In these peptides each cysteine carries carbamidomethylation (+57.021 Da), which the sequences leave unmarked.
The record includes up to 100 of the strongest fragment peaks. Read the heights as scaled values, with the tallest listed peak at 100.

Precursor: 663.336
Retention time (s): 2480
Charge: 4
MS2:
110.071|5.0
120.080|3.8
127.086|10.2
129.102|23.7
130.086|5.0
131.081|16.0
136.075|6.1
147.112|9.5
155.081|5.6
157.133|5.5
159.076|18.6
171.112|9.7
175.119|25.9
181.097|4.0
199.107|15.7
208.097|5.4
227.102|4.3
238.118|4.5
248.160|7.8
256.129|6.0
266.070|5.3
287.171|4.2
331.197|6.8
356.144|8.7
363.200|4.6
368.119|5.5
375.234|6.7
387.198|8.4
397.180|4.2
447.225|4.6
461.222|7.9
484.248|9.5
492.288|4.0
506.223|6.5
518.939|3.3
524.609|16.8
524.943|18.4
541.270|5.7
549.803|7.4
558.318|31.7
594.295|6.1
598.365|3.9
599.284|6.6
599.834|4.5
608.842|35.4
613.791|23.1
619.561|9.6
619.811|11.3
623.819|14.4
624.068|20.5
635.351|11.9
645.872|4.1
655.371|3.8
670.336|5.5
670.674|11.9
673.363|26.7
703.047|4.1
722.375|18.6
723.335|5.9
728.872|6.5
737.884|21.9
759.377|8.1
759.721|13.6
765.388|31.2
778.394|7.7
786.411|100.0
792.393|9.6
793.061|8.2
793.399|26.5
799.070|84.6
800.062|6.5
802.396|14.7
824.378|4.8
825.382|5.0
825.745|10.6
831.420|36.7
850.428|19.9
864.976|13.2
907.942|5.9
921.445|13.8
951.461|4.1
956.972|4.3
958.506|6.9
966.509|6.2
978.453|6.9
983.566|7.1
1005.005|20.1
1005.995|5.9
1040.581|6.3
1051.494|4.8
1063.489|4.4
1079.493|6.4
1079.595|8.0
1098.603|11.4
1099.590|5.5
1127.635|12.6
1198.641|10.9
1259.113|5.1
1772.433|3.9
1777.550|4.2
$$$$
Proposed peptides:
  TGPTERPPNEPEETPVQRPSLYR [secure, 99%]
Modifications: none | Elemental formula: C114H180N34O39 | Taxon: Homo sapiens | Observed mass: 2649.315 Da | Order taken from the database: P7-E10, P15-R18, P19-Y22
Fragment ions: y13++ = 786.41; y20+++ = 799.07; y21+++ = 831.42; y10++ = 608.84; y9++ = 558.32; y19+++ = 765.39; y11++ = 673.36; y1 = 175.12; y12++ = 737.88; y21++++ isotope = 624.07; y17++ = 1005.01; y22+++ = 850.43; y18+++ = 722.38; b2 = 159.08; y13+++ isotope = 524.94; y13+++ = 524.61; a2 = 131.08; int PT = 199.11; y21++++ = 623.82; y5 = 635.35; y17+++ isotope = 670.67; y9-NH3 = 1098.60; int GP-CO = 127.09; int PT-CO = 171.11; int PTER = 484.25; int EPE = 356.14; int TER = 387.20; y9-NH3++ = 549.80; y12-H2O++ = 728.87; immonium Y = 136.08; b3 = 256.13; int GP = 155.08; y17+++ = 670.34; y10-H2O++ = 599.83; b3-H2O = 238.12; int EP = 227.10; int PT-H2O = 181.10

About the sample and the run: Sample origin: Homo sapiens. Sample details: clinical group: histologically normal; time: adult; material: B cells; extract: basic reversed-phase peptide fractionation; method: basic reversed-phase fractionation, LTQ Orbitrap Elite; fraction: 22. Fragmentation: HCD.